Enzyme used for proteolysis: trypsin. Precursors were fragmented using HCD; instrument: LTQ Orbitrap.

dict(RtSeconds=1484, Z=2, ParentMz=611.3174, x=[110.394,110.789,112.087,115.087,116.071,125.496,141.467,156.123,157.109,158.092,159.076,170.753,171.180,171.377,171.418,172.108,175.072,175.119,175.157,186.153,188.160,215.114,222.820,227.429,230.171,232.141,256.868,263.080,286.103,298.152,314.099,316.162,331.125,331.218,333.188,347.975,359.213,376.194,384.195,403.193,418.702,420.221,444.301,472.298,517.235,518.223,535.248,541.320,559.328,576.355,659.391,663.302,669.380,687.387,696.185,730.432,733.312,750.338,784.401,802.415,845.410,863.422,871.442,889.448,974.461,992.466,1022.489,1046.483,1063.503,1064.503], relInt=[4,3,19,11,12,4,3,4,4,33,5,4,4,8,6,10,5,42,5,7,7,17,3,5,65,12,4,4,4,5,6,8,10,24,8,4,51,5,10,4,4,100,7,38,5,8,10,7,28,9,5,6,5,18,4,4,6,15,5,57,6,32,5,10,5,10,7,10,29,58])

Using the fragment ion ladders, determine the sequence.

The precursor at m/z 611.3174, charge 2+, has a neutral mass of 1220.620 Da.

From the C-terminus, the y series, with water plus one proton (19.018) as its origin:
y1 175.119: +156.101 = R
y2 232.141: +57.022 = G
y3 333.188: +101.047 = T
y4 420.221: +87.033 = S
y5 535.248: +115.027 = D
y6 663.302: +128.054 = Q
y7 750.338: +87.036 = S
y8 863.422: +113.084 = L/I
Subtract the last y ion from the whole peptide (MH+): 358.21 = E with the terminal +229.16

Starting from a proton (1.007), the b series reads from the N-terminus:
b1 359.213: +358.206 = E with the terminal +229.16
b2 472.298: +113.085 = L/I
b3 559.328: +87.030 = S
b4 687.387: +128.059 = Q
b5 802.415: +115.028 = D
b6 889.448: +87.033 = S
Remaining mass between the last b ion and MH+ - H2O: 314.17 = a gap of unknown composition

Calculated mass 1220.620 Da; matched peptide [TMT6plex]-ELSQDSTGR. Note that the steps do not separate L from I.

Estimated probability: 0.99
Peak identities:
175.12 → y1 +R
232.14 → y2 +G
333.19 → y3 +T
420.22 → y4 +S
535.25 → y5 +D
663.30 → y6 +Q
750.34 → y7 +S
863.42 → y8 +L
359.21 → b1 +[TMT6plex]-E
472.30 → b2 +L
559.33 → b3 +S
687.39 → b4 +Q
802.42 → b5 +D
889.45 → b6 +S
157.11 → y1-H2O
158.09 → y1-NH3
215.11 → y2-NH3
316.16 → y3-NH3
403.19 → y4-NH3
517.24 → y5-H2O
518.22 → y5-NH3
733.31 → y7-NH3
845.41 → y8-H2O
541.32 → b3-H2O
669.38 → b4-H2O
784.40 → b5-H2O
871.44 → b6-H2O
331.22 → a1
444.30 → a2
659.39 → a4
159.08 → internal-TG
331.13 → internal-SQD
112.09 → Imm-R-NH3
230.17 → cleaved tag